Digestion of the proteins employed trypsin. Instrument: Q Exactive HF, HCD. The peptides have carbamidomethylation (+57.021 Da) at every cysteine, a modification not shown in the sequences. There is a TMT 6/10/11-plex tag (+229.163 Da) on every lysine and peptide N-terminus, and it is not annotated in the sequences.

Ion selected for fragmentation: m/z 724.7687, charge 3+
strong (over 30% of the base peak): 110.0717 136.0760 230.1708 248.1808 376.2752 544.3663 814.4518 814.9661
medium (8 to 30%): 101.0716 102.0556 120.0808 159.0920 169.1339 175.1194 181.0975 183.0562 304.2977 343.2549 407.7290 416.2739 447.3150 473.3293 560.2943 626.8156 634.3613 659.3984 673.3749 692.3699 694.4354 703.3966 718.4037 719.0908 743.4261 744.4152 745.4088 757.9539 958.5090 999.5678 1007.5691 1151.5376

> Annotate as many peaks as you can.
376.2752 = y1 +K, 447.3150 = y2 +A, 544.3663 = y3 +P, 659.3984 = y4 +D, 757.9539 = y9^2+, 416.2739 = b2 +SV, 814.9661 = b10^2+, 719.0908 = precursor-NH3^3+, 101.0716 = immonium Q, 102.0556 = immonium E, 230.1708 = cleaved tag

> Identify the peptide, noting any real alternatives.
  SVLEQLQEKDPAK 99%

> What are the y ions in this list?
y1, y2, y3, y4 and y9.